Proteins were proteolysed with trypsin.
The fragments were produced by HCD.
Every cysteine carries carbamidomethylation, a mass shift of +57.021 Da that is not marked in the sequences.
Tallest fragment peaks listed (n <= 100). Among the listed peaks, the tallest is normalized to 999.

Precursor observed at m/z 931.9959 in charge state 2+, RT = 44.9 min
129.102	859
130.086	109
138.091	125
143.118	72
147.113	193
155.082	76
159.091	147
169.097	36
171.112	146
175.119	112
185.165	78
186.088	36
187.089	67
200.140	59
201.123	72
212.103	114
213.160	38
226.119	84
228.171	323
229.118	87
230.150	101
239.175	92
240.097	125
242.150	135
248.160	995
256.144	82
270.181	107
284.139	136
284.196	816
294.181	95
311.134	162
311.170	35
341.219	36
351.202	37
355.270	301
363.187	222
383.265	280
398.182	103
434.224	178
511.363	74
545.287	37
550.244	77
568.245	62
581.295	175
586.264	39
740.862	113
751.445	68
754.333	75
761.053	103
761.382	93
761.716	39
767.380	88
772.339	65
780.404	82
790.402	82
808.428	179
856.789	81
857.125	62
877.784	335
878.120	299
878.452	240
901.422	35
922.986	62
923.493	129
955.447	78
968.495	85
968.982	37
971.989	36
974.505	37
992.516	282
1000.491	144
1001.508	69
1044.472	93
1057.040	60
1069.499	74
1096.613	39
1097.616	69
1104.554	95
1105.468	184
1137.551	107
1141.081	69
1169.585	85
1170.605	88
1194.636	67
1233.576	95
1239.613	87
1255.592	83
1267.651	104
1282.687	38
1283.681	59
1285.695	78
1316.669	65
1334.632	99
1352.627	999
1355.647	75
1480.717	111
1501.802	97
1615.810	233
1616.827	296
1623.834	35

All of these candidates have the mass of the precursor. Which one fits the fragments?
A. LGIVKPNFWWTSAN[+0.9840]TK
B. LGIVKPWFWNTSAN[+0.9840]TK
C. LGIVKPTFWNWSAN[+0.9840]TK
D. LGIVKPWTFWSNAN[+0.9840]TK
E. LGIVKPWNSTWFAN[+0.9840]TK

The answer is LGIVKPWNSTWFAN[+0.9840]TK, option E.

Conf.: secure, 99%
Fragment ions:
  1352.627 y11
  248.160 y2
  129.102 y1-H2O
  284.196 b3
  228.171 int. VK
  355.270 a4
  1616.827 b14 isotope
  383.265 b4
  1615.810 b14
  363.187 y3
  147.113 y1
  808.428 b14 2+
  434.224 y4
  581.295 y5
  159.091 imm(W)
  171.112 b2
  284.139 int. PW
  923.493 parent-NH3 2+
  740.862 y12 2+
  1480.717 y12
  130.086 y1-NH3
  270.181 int. GIV
  398.182 int. PWN
  230.150 y2-H2O
  1334.632 y11-H2O
  767.380 y6
  1255.592 y10
  256.144 int. PW-CO
  790.402 y13 2+
  955.447 y8
  185.165 int. IV-CO
  1069.499 y9
  511.363 b5
  143.118 a2
  772.339 int. PWNSTW
  922.986 parent-H2O 2+
  1283.681 b11 isotope
  586.264 int. PWNST
  1096.613 b10
  1282.687 b11
  213.160 int. IV